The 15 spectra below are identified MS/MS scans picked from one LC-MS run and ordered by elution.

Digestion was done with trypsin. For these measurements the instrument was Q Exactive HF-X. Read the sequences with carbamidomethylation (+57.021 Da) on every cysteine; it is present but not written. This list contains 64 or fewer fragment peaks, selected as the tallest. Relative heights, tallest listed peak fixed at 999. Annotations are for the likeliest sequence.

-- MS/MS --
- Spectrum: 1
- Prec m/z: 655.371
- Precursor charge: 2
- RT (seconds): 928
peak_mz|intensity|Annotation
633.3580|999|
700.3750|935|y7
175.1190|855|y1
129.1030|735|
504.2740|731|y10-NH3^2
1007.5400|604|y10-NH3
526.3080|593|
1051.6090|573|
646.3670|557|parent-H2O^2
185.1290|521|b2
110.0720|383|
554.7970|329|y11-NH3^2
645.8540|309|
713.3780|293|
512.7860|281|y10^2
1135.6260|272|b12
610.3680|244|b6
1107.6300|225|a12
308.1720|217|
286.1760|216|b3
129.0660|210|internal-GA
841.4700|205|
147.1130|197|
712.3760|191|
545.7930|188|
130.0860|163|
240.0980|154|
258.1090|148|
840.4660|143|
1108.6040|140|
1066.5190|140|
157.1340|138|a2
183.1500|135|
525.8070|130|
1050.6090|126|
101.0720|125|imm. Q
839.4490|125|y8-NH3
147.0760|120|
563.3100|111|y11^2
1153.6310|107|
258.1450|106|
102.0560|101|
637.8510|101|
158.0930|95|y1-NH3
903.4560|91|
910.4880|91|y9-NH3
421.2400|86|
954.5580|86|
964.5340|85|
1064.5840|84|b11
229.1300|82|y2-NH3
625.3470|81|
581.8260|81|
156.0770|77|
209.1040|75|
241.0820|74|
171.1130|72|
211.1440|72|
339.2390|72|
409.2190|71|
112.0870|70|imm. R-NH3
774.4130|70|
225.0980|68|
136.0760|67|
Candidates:
1. LATPARPGATQAR, probability 0.90
Monoisotopic mass: 1308.7262 Da; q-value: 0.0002

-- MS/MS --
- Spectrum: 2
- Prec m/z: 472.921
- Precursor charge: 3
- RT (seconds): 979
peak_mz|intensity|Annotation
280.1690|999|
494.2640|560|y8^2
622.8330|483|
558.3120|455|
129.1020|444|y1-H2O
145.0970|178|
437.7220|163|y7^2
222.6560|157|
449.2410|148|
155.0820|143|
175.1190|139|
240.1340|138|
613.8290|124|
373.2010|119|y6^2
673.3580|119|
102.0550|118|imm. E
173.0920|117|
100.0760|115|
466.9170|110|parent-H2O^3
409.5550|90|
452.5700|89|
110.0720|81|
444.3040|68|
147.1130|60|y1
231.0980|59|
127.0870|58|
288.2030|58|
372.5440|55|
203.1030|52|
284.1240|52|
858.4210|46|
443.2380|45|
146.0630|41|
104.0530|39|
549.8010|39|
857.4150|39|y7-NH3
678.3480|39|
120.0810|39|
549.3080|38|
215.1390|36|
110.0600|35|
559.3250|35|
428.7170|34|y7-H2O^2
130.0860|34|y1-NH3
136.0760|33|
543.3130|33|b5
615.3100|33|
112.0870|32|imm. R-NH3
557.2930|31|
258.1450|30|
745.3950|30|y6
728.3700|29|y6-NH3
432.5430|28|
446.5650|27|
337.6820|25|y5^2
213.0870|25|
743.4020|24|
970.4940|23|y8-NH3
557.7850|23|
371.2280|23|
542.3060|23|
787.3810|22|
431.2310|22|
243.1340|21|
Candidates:
1. QVTTLEAENQRK, probability 0.90
Monoisotopic mass: 1415.7369 Da; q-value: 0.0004

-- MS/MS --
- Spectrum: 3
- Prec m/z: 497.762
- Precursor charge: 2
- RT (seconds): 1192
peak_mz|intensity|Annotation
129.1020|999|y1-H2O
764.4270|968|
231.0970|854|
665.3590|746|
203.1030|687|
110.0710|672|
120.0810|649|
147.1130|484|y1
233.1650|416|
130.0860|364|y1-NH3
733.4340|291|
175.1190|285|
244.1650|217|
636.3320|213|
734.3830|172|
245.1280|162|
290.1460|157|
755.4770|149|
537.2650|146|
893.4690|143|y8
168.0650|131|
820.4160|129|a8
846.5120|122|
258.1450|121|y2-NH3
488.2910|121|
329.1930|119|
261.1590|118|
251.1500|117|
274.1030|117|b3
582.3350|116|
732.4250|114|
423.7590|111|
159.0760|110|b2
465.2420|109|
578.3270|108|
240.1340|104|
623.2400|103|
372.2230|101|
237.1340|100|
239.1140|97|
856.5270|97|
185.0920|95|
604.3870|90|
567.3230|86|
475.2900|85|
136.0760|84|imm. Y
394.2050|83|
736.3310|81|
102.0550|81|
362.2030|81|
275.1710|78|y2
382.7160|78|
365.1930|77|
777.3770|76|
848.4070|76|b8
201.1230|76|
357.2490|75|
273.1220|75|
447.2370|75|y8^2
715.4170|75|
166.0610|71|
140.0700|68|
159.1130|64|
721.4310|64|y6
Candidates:
1. TGDIYAVQK, probability 0.90
Monoisotopic mass: 993.5131 Da; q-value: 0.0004

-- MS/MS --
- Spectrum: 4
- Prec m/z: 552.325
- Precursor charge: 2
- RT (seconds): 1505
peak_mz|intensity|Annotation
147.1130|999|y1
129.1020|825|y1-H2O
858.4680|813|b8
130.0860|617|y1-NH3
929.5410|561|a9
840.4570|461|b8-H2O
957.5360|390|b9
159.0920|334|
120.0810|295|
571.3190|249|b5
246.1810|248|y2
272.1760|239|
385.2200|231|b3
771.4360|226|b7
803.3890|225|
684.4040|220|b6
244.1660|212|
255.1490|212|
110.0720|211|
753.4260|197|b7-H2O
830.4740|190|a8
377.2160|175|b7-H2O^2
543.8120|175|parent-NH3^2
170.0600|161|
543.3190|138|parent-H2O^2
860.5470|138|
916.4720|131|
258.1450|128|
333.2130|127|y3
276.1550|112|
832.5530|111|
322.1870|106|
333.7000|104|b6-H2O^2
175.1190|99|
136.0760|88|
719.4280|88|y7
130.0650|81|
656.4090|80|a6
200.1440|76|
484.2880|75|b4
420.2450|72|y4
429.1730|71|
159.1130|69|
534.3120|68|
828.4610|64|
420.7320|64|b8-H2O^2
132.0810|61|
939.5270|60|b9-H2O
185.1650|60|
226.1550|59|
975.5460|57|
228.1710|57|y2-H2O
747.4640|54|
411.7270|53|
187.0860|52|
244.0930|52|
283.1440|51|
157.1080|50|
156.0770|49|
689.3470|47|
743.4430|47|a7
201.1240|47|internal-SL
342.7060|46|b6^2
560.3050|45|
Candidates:
1. RIDVSLSSVK, probability 0.99
Monoisotopic mass: 1102.6346 Da; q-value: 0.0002

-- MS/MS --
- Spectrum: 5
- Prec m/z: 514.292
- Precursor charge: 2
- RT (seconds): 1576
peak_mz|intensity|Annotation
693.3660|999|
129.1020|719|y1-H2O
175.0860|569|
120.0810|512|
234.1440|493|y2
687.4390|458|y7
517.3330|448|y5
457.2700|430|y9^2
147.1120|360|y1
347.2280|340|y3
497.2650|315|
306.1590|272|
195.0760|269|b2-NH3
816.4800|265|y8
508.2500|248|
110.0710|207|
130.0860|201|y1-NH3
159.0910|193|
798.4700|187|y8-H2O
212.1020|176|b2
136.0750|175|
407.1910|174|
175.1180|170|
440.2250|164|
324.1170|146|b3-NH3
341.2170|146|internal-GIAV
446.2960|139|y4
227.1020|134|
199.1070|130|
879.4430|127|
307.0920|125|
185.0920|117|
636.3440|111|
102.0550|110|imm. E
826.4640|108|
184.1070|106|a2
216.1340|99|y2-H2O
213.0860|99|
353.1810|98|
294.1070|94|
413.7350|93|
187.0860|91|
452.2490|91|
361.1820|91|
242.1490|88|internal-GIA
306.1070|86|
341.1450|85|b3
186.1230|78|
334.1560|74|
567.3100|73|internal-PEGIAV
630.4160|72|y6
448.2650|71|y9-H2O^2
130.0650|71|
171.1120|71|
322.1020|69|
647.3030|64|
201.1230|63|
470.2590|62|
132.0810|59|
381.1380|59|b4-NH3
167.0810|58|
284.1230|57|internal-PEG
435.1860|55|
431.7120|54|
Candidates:
1. NPEGIAVISK, probability 0.99
Monoisotopic mass: 1026.5710 Da; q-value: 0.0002

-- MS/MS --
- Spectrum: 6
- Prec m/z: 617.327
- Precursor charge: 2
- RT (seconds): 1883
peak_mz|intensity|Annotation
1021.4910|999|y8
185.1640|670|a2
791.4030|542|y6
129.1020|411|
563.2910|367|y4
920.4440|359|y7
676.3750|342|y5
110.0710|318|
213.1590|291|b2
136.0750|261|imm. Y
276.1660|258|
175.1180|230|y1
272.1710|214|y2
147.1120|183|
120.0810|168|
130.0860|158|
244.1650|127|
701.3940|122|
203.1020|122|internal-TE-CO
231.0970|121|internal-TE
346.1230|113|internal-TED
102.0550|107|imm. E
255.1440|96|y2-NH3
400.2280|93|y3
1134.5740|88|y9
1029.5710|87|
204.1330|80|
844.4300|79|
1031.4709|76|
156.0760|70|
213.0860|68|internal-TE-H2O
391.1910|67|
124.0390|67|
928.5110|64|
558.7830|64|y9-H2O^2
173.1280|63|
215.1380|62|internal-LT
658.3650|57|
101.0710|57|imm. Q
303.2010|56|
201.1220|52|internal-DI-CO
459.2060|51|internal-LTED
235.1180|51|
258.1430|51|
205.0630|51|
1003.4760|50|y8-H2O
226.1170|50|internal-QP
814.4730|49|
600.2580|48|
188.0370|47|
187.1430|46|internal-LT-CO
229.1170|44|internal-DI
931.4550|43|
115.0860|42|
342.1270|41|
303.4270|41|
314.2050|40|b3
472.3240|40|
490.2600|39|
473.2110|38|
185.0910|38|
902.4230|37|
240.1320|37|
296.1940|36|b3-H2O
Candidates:
1. VLTEDIYQPR, probability 0.99
Monoisotopic mass: 1232.6401 Da; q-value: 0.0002
Further peaks fit a co-eluting peptide: GM(+15.99)TNINDALLR/2 at m/z 617.32, with 205.0630 -> b2 | 472.3240 -> y4 | 701.3940 -> y6 | 814.4730 -> y7 | 928.5110 -> y8 | 1029.5710 -> y9

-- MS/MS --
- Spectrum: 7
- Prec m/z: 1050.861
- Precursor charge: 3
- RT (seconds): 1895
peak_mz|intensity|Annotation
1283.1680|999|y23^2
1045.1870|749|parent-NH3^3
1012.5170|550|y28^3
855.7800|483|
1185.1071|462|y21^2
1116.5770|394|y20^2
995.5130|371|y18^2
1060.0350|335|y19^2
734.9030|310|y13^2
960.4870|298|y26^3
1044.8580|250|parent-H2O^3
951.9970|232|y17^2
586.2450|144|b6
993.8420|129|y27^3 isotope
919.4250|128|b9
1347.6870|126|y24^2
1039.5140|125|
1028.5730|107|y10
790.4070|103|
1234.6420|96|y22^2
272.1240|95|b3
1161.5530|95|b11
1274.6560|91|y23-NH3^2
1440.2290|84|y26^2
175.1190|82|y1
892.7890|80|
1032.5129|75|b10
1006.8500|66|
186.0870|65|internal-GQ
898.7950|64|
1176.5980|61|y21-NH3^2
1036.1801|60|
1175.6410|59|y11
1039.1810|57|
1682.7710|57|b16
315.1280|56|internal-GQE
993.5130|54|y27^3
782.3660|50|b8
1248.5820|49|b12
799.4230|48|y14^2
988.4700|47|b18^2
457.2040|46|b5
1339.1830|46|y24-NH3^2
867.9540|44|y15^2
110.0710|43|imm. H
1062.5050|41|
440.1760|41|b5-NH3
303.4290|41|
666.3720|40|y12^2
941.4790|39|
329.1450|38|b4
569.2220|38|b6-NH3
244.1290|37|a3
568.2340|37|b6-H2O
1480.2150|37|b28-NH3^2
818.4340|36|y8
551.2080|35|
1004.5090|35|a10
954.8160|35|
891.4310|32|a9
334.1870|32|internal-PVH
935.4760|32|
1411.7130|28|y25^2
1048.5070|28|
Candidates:
1. DGVGQEPVHLESPAHEHRFPLGPVTSTTR, probability 0.99
Monoisotopic mass: 3149.5643 Da; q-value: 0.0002

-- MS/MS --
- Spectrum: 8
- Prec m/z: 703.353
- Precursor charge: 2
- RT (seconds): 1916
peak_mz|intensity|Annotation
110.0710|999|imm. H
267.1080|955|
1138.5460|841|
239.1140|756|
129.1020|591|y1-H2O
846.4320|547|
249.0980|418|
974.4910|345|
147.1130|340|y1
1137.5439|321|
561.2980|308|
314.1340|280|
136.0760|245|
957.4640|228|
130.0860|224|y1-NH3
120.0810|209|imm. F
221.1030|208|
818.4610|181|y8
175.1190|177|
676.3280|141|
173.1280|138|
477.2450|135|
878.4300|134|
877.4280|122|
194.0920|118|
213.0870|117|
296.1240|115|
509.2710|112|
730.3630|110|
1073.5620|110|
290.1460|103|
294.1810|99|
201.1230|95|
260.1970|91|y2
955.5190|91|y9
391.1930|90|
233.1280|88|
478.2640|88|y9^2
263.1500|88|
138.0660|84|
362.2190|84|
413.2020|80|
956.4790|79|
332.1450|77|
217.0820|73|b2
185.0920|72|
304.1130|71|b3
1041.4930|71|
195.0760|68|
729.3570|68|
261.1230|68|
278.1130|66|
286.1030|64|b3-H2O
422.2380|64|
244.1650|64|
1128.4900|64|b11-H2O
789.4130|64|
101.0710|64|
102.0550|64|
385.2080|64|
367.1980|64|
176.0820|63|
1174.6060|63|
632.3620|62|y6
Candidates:
1. TDSFHSVGDSLLK, probability 0.95
Monoisotopic mass: 1404.6885 Da; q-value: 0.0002
Further peaks fit a co-eluting peptide: ETTVQGLDGLSER/2 at m/z 702.85, with 175.1190 -> y1 | 332.1450 -> b3 | 391.1930 -> y3 | 561.2980 -> y5 | 676.3280 -> y6 | 789.4130 -> y7 | 846.4320 -> y8 | 974.4910 -> y9 | 1073.5620 -> y10 | 1174.6060 -> y11

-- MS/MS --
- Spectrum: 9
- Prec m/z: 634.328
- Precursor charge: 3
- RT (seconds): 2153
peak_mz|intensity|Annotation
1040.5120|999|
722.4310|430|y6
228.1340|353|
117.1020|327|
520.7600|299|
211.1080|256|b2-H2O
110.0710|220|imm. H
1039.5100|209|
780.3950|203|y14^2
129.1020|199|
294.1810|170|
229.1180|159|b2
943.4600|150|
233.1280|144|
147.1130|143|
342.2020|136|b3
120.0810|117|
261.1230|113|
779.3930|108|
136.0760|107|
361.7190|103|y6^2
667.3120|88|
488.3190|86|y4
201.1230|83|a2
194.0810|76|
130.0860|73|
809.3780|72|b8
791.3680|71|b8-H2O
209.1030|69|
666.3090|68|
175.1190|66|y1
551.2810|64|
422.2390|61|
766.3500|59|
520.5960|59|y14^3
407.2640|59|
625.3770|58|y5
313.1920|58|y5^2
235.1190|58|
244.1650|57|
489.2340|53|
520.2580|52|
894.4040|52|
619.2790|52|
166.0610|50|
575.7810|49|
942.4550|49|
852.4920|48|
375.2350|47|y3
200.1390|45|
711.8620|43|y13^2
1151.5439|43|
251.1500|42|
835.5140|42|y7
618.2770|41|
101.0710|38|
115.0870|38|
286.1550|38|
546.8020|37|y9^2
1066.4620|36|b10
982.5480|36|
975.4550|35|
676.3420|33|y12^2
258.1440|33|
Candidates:
1. EVLHADSGPCLPHLLSR, probability 0.99
Monoisotopic mass: 1899.9625 Da; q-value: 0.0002
Further peaks fit a co-eluting peptide: VQPYLDEFQK/2 at m/z 633.82, with 147.1130 -> y1 | 228.1340 -> b2 | 422.2390 -> y3 | 551.2810 -> y4 | 666.3090 -> y5 | 779.3930 -> y6 | 942.4550 -> y7 | 1039.5100 -> y8

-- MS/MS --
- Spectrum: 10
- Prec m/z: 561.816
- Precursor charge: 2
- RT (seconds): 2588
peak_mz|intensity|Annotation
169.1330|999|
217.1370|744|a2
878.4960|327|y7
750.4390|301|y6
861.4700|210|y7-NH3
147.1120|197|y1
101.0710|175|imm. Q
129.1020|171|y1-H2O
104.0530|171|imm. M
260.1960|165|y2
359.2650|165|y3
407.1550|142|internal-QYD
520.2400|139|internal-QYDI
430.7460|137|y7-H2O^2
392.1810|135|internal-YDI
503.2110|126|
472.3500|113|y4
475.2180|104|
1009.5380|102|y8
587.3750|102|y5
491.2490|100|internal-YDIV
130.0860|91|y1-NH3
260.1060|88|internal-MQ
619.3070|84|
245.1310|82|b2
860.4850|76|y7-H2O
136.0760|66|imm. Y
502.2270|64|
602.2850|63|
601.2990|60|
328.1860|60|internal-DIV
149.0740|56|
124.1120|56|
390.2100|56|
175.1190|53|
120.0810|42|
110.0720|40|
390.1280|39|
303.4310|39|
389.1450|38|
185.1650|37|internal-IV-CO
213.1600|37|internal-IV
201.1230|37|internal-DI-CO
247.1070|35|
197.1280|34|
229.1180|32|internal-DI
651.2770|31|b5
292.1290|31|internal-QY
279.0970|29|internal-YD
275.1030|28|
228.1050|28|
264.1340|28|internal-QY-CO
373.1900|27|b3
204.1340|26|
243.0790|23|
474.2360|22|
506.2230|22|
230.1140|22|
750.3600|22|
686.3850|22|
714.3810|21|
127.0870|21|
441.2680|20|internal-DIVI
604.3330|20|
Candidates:
1. LMQYDIVIK, probability 0.99
Monoisotopic mass: 1121.6155 Da; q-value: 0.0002

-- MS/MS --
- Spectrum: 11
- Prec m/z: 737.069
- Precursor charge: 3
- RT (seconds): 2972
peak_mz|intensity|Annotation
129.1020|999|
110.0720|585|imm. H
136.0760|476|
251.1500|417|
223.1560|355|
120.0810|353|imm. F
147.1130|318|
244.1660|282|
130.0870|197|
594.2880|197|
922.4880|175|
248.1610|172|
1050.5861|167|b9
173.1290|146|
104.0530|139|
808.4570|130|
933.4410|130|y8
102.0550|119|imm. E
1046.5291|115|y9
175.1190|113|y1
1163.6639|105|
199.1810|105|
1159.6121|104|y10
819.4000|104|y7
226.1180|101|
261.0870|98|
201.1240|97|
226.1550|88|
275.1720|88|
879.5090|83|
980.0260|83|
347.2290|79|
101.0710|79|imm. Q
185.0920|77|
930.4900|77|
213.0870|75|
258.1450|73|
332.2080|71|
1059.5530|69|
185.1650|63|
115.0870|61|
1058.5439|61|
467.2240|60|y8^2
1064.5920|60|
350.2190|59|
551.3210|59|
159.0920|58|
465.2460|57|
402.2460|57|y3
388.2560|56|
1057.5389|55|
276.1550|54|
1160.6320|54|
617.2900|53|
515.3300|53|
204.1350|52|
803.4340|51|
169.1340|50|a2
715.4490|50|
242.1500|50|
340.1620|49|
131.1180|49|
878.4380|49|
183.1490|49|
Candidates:
1. VPHFEILLTLLNDSTNQVR, probability 0.90
Monoisotopic mass: 2208.1903 Da; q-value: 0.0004

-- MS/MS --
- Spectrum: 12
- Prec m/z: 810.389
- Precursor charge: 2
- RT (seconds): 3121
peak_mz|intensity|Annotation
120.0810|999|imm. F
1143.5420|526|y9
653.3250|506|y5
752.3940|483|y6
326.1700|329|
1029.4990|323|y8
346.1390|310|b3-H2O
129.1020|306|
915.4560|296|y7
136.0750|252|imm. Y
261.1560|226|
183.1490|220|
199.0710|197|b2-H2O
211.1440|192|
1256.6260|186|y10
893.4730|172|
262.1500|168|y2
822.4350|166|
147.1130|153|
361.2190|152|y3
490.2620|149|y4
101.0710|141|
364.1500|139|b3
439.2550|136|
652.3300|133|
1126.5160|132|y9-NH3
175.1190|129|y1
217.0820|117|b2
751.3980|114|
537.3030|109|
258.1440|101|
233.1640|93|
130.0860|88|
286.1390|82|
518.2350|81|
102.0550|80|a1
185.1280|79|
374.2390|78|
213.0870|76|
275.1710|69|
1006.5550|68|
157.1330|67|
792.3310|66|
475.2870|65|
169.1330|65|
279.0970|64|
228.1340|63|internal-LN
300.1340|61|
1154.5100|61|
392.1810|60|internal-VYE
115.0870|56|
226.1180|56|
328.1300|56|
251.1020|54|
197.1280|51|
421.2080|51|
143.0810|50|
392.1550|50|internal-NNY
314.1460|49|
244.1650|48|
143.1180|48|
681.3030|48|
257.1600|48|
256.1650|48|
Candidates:
1. ESFLNNYVYEVSR, probability 0.99
Monoisotopic mass: 1618.7627 Da; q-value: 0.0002

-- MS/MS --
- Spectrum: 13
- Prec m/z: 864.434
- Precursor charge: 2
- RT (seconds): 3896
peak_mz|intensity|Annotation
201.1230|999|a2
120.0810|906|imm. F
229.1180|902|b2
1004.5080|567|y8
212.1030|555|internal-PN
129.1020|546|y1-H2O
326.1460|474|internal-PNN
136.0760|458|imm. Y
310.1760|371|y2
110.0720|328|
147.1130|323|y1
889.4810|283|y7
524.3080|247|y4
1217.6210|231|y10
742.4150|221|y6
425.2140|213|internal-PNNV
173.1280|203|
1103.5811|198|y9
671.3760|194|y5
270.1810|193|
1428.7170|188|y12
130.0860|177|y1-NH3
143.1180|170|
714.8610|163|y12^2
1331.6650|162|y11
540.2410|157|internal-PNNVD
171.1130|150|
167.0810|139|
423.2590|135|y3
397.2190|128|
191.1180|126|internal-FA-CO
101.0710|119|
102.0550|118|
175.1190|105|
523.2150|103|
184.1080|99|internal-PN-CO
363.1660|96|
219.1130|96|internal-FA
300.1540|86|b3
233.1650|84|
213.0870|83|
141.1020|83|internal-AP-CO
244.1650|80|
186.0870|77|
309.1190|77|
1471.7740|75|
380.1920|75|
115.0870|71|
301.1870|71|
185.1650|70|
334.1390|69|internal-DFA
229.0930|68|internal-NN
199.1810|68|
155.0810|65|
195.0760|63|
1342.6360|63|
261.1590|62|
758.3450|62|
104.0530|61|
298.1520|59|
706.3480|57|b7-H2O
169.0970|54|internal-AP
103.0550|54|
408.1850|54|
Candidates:
1. DLAPNNVDFAFTLYK, probability 0.99
Monoisotopic mass: 1726.8566 Da; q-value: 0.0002

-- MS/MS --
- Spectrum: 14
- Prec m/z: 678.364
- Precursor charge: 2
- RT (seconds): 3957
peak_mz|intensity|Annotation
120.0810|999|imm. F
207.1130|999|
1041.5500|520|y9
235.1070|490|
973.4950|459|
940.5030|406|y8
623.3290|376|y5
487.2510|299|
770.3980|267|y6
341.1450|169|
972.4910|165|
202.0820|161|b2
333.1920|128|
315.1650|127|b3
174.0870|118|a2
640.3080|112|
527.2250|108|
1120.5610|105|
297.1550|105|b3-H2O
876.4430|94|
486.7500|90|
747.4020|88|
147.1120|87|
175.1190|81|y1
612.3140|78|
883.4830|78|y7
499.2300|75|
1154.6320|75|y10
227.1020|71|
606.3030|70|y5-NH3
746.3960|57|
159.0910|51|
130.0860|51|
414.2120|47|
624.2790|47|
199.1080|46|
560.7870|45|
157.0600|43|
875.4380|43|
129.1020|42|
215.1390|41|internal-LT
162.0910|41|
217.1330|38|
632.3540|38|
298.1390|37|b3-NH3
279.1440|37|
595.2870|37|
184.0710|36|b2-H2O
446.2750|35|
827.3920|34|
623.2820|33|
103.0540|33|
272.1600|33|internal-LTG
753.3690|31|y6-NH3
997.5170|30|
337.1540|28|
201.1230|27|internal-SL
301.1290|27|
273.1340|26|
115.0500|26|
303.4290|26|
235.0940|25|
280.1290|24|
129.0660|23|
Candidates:
1. NSLTGLFPGFFR, probability 0.90
Monoisotopic mass: 1354.7034 Da; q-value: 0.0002
Further peaks fit a co-eluting peptide: SFFPENWLWK/2 at m/z 677.34, with 147.1120 -> y1 | 235.1070 -> b2 | 333.1920 -> y2 | 446.2750 -> y3 | 632.3540 -> y4 | 746.3960 -> y5 | 875.4380 -> y6 | 972.4910 -> y7

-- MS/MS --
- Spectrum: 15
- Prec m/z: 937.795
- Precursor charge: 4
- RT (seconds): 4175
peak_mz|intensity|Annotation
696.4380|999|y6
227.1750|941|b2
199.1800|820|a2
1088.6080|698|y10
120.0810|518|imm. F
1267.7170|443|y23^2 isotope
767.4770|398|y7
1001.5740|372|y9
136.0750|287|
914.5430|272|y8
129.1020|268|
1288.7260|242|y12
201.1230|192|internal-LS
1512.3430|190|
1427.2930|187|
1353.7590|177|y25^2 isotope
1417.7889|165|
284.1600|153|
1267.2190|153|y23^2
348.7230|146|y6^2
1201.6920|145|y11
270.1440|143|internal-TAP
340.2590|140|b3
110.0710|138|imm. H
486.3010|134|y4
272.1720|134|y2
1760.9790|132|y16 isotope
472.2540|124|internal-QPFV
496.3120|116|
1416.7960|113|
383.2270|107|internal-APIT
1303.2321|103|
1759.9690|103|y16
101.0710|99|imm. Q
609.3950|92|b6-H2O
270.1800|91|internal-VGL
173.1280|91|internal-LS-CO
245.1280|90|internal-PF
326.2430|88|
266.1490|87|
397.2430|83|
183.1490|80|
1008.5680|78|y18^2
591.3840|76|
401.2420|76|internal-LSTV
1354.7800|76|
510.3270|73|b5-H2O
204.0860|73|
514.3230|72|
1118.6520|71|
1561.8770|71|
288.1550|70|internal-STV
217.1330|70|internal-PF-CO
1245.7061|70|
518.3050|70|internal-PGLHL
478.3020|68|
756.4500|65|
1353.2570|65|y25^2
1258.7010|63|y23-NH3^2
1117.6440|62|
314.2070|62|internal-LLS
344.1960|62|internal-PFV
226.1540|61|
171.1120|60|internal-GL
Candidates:
1. LLLSTVVGLFTAPGLHLKQPFVQSLSSFAPITLPR, probability 0.90
Monoisotopic mass: 3747.1491 Da; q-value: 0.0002